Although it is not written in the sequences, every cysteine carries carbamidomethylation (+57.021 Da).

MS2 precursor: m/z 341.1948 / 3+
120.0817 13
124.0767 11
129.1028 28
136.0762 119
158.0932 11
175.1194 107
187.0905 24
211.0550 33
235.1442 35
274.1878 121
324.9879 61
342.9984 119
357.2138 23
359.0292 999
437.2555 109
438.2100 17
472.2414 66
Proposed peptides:
- KIDDLYVR (confidence 0.99)
Mods: none; Formula: C46H76N12O14; Theoretical neutral mass: 1020.5604 Da; Error: +2.1 ppm; Intensity explained: 29%; Cleavages seen: 5 of 7; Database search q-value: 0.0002; From protein: UbiB (ubiB, Q576Q1)
Peak identities: {"y(2)": 274.1878, "Imm-Y": 136.0762, "y(3)": 437.2555, "y(1)": 175.1194, "b(4)": 472.2414, "b(3)": 357.2138, "y(1)-NH3": 158.0932}

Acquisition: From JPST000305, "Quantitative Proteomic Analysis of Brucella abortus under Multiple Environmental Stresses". Organism of origin: Brucella abortus. The protease here was trypsin. Recorded on Q Exactive.